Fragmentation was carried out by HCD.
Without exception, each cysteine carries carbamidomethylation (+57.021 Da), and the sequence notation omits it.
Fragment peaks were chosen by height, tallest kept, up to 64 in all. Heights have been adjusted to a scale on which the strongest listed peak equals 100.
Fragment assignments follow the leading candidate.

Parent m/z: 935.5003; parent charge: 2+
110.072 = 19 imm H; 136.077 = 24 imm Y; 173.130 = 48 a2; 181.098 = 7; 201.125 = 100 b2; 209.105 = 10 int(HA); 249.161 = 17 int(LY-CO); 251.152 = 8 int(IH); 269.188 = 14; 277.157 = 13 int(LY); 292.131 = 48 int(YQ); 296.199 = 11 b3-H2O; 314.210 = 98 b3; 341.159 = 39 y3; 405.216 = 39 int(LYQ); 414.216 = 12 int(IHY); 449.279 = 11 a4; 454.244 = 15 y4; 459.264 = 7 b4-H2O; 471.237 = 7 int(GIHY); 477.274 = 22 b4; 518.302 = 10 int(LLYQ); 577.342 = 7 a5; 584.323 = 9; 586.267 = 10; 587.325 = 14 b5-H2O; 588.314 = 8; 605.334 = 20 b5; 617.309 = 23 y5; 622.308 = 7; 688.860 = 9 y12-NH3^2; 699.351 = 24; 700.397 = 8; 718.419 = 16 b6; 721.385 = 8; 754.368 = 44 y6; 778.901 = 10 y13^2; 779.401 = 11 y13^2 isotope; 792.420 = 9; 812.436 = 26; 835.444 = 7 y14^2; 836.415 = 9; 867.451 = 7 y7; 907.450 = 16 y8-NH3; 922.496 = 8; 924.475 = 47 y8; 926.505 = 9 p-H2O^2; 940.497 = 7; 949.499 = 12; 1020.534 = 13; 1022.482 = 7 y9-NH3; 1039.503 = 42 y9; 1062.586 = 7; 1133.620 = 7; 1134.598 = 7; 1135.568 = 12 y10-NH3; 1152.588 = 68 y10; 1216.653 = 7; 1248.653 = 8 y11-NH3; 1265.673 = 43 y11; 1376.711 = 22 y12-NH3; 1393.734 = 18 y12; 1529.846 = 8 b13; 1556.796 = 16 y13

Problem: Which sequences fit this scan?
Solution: SLLYQILDGIHYLHAN (very high)

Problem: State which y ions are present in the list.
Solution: y3, y4, y5, y6, y7, y8, y9, y10, y11, y12, y13 and y14.

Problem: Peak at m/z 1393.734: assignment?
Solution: Peak at m/z 1393.734, assigned y12: the last 12 residues (QILDGIHYLHAN), charge 1+.

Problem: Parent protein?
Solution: Cyclin-dependent kinase 8 (CDK8, P49336), residues 130 to 145; number of other genes with the same peptide: 1.

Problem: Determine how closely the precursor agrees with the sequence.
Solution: Theoretical m/z 935.4965; mass error +4.0 ppm.